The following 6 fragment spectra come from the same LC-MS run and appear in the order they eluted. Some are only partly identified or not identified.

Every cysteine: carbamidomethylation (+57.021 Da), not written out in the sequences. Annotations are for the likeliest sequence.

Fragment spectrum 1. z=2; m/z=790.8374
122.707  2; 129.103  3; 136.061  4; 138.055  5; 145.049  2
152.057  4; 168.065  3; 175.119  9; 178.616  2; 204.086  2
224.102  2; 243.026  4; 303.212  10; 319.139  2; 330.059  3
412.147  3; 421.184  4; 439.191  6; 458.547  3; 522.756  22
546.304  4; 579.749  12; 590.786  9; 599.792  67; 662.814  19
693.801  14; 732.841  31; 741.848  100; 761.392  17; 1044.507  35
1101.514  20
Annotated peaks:
175.119 y1 +R
303.212 y2 +K
546.304 y5 +GGE
761.392 y8 +GSA
1044.507 y11 +PGE
522.756 y11^2+
1101.514 y12 +G
599.792 y13^2+ +P
590.786 y13-18^2+
662.814 y15-98^2+
439.191 b6-98
741.848 precursor-98^2+
Possible sequences:
* ASGS[Phospho]PGPGEGSAGGEKR [0.95]
Formula: C59H98N21O28P; Mass error: -1.6 ppm; Matched intensity: 75%

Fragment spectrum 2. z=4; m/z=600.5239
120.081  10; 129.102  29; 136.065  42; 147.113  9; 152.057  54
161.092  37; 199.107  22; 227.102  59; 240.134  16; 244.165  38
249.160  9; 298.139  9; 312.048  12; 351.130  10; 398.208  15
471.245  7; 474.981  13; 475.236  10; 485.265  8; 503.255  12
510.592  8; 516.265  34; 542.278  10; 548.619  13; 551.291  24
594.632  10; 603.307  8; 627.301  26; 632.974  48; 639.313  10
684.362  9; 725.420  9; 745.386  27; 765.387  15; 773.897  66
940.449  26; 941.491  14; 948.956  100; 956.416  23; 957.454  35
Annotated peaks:
161.092 y2 +AA
725.420 b6
941.491 b8 +SE
471.245 b8^2+
745.386 b13^2+
773.897 b14^2+ +G
516.265 b14^3+
548.619 b15^3+ +P
240.134 b2-18
765.387 b14-17^2+
298.139 internal PEA
Possible sequences:
* KEKPELSEPSHLNGPSS[Phospho]DPEAA [0.50]
* KEKPELSEPSHLNGPS[Phospho]SDPEAA [0.35]
Positional isomers that this scan does not fully resolve.

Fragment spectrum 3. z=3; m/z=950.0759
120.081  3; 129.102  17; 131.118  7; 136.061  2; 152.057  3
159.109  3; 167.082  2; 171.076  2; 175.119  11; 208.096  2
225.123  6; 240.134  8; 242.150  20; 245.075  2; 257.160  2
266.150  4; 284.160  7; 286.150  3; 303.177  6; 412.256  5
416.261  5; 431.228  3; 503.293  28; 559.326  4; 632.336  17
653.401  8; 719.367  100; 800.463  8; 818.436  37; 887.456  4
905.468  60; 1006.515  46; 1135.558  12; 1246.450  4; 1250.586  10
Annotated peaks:
175.119 y1 +R
303.177 y2 +Q
416.261 y3 +L
503.293 y4 +S
632.336 y5 +E
719.367 y6 +S
818.436 y7 +V
905.468 y8 +S
1006.515 y9 +T
1135.558 y10 +E
1250.586 y11 +D
242.150 b2 +LQ
653.401 b6
800.463 b7 +F
286.150 y2-17
887.456 y8-18
225.123 b2-17
245.075 internal DE
257.160 internal QK
266.150 internal PSV-18
284.160 internal PSV
412.256 internal KPSV
431.228 internal PSVF
120.081 imm. F
Possible sequences:
* LQKPSVFGNDS[Phospho]DDDDETSVSESLQR [0.98]
Formula: C113H179N32O52P; Mass error: -0.9 ppm; Matched intensity: 88%

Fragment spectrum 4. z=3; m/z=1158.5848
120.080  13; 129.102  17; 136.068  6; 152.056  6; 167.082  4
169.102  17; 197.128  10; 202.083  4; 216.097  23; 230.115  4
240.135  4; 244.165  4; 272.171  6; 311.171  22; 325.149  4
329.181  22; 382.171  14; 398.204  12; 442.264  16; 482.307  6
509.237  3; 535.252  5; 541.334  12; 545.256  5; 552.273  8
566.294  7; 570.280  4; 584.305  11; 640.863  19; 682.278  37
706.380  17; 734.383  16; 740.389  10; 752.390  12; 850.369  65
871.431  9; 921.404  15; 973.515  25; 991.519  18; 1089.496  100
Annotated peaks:
244.165 y2 +PK
682.278 y6
850.369 y8 +PA
921.404 y9 +A
1089.496 y11 +PA
545.256 y11^2+
216.097 b2 +SQ
329.181 b3 +L
442.264 b4 +L
541.334 b5 +V
640.863 b12^2+
706.380 b13^2+ +M
129.102 y1-18
584.305 y6-98
752.390 y8-98
991.519 y11-98
311.171 b3-18
197.128 internal PV
202.083 internal NS
240.135 internal APA
398.204 internal PVNS
120.080 imm. F
Possible sequences:
* SQLLVKPISADQMFVSAPVNSTAPAAPAPSSS[Phospho]PK [0.60]
* SQLLVKPISADQMFVSAPVNSTAPAAPAPSS[Phospho]SPK [0.20]
* SQLLVKPISADQMFVSAPVNSTAPAAPAPS[Phospho]SSPK [0.10]
Positional isomers that this scan does not fully resolve.

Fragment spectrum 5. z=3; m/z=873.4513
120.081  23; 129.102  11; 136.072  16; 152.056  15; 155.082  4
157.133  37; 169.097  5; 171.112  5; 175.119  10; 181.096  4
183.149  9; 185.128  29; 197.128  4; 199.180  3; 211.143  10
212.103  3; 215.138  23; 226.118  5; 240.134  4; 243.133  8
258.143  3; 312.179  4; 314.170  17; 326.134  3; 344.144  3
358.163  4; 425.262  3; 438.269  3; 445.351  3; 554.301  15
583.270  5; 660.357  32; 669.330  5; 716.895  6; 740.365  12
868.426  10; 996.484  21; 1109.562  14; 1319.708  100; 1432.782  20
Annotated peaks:
175.119 y1 +R
312.179 y2 +H
425.262 y3 +L
554.301 y4 +E
669.330 y5 +D
740.365 y6 +A
868.426 y7 +Q
996.484 y8 +Q
1109.562 y9 +L
1319.708 y11 +PL
660.357 y11^2+
1432.782 y12 +L
716.895 y12^2+
185.128 b2 +AL
314.170 b3 +E
157.133 a2
171.112 internal GL
183.149 internal LP-28
211.143 internal LP
215.138 internal LE-28
240.134 internal SGL-18
243.133 internal LE
258.143 internal SGL
326.134 internal EDV-18
344.144 internal EDV
Possible sequences:
* ALEAGGSSGLEDVLPLLQQADELHR [0.99]
Formula: C112H184N32O40; Mass error: -1.0 ppm; Matched intensity: 79%

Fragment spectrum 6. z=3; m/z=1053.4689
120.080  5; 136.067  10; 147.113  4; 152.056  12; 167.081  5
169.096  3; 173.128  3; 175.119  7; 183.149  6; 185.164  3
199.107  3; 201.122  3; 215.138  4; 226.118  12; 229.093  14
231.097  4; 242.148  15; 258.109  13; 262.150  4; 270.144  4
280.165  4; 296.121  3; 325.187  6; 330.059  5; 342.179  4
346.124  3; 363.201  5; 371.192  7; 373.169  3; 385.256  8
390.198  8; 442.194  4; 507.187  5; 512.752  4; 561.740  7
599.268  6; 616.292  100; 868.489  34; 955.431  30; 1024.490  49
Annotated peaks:
147.113 y1 +K
390.198 y3 +NE
616.292 y5 +PE
373.169 y6^2+ +E
561.740 y9^2+ +PS[Phospho]L
229.093 b2 +NN
342.179 b3 +L
599.268 y5-17
1024.490 y9-98
512.752 y9-98^2+
215.138 internal TI
242.148 internal LQ
258.109 internal QE
371.192 internal LQE
507.187 internal EPS[Phospho]L
120.080 imm. F
Possible sequences:
* NNLDTSSSDFTILQEIEEPS[Phospho]LEPENEK [0.90]
Formula: C130H205N32O57P; Mass error: -0.5 ppm; Matched intensity: 58%

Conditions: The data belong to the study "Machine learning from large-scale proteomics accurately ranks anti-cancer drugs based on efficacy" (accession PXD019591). The sample originates from Homo sapiens. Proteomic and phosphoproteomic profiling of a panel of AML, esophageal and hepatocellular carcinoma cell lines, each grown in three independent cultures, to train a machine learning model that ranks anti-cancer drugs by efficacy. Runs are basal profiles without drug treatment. Experimental condition: material: cancer cell line. Cleavage enzyme: trypsin. Measured on Q Exactive Plus.